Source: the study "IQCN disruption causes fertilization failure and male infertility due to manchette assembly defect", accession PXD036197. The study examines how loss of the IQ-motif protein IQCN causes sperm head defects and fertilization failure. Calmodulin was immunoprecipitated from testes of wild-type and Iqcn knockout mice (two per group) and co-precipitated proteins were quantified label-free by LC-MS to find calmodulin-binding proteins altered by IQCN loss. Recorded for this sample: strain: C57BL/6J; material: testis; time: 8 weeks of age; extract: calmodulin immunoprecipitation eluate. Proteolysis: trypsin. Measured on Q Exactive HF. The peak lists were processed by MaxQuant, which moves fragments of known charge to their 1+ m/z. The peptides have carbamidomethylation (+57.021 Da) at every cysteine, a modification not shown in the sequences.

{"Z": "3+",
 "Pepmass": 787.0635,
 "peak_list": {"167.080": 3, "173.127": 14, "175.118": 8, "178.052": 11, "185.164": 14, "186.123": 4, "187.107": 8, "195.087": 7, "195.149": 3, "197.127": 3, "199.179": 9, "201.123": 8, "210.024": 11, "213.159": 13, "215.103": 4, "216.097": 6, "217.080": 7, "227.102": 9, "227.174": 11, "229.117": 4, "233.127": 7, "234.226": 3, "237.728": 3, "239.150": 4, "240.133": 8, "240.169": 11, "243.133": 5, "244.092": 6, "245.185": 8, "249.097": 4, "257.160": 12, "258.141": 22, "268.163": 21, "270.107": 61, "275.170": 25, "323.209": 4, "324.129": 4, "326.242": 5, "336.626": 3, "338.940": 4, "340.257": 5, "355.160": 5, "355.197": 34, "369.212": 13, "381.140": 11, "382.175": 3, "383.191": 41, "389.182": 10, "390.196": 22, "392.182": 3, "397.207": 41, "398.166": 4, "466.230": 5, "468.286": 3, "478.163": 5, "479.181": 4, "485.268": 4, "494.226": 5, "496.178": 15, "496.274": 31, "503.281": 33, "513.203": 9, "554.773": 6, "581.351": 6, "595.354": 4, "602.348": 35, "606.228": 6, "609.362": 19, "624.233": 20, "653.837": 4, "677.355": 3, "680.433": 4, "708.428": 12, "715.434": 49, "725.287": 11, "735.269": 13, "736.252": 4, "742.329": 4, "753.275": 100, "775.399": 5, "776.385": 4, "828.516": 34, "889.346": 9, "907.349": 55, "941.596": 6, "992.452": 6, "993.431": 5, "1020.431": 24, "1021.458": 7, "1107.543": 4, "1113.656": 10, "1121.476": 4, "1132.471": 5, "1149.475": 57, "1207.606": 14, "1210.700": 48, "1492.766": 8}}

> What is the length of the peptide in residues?
Number of residues: 22.

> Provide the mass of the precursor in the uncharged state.
Applying (m/z − 1.00728) × 3 yields 2358.169 Da.

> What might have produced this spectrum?
HGEGDQEPGLEPGDIIIVLDQK (firm, 99%)

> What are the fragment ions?
b7 at 753.275, internal-PGD at 270.107, b11 at 1149.475, b9 at 907.349, y6 at 715.434, y11 at 1210.700, internal-EPGL at 397.207, internal-PGDI at 383.191, y5 at 602.348, y7 at 828.516, y4 at 503.281, internal-PGDII at 496.274, y2 at 275.170, b10 at 1020.431, y3 at 390.196, y2-NH3 at 258.141, internal-PGL at 268.163, b6 at 624.233, internal-PGDIII at 609.362, b5 at 496.178, internal-IV-CO at 185.164, b7-H2O at 735.269, internal-IV at 213.159, y2-H2O at 257.160, internal-II at 227.174, y10 at 1113.656, internal-EP at 227.102, b9-H2O at 889.346, internal-II-CO at 199.179, internal-DI-CO at 201.123, b2 at 195.087, internal-DQ at 244.092, b6-H2O at 606.228, internal-DQ-CO at 216.097, y8 at 941.596, b5-H2O at 478.163, internal-LE at 243.133, internal-QEP at 355.160, internal-IIV at 326.242, internal-III at 340.257, b7-NH3 at 736.252, a11 at 1121.476, internal-DI at 229.117, b3 at 324.129, y4-H2O at 485.268

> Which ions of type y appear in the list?
y2, y3, y4, y5, y6, y7, y8, y10 and y11.

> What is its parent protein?
DnaJ homolog subfamily A member 1 (Dnaja1, P63037), residues 225 to 246.

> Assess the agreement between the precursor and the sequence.
A theoretical m/z of 787.0640 puts the error at -0.7 ppm.

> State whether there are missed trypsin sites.
No missed cleavages.